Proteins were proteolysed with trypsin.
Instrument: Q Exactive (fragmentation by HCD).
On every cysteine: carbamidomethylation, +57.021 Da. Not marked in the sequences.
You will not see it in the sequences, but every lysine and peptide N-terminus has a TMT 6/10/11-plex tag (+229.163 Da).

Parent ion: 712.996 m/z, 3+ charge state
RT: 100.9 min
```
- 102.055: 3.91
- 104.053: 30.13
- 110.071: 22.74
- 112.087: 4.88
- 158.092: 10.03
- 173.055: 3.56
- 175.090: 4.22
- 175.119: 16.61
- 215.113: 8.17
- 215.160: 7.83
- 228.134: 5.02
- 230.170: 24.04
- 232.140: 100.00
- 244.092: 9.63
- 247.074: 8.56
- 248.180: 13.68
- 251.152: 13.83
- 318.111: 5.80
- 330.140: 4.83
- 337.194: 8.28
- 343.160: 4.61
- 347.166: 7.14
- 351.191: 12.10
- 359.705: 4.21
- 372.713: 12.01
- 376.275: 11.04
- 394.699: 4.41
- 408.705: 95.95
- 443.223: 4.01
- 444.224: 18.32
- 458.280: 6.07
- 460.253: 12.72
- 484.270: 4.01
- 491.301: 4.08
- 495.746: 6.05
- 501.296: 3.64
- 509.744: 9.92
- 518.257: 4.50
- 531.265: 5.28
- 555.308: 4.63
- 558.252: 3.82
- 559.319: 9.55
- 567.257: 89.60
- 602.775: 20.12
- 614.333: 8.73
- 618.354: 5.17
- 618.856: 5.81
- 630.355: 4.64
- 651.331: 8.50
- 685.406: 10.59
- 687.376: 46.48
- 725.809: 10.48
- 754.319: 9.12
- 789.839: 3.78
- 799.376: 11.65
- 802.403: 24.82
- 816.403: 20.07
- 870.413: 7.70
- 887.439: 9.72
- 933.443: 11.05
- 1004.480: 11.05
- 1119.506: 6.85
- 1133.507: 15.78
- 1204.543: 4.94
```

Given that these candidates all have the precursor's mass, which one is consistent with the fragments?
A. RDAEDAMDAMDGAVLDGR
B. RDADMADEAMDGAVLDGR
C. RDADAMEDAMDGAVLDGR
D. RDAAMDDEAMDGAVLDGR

A, which is RDAEDAMDAMDGAVLDGR.

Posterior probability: 99%
Fragment annotation: immonium E (102.06), immonium M (104.05), immonium R-NH3 (112.09), y1-NH3 (158.09), int(DG) (173.06), y1 (175.12), y2-NH3 (215.11), int(GAV) (228.13), tag ion (230.17), y2 (232.14), int(DGA) (244.09), int(MD) (247.07), b2^2 (251.15), int(DAM) (318.11), y3-NH3 (330.14), int(DGAV) (343.16), y3 (347.17), b4^2 (351.19), b5^2 (408.71), y4-NH3 (443.22), b6^2 (444.22), y4 (460.25), b2-NH3 (484.27), b2 (501.30), b7^2 (509.74), b3-NH3 (555.31), b8-H2O^2 (558.25), y5 (559.32), b8^2 (567.26), b9^2 (602.78), y6 (630.36), y7 (687.38), b11^2 (725.81), b12^2 (754.32), b13^2 (789.84), b5-NH3 (799.38), y8 (802.40), b5 (816.40), b6-NH3 (870.41), b6 (887.44), y9 (933.44), y10 (1004.48), y11 (1119.51), b8 (1133.51), b9 (1204.54)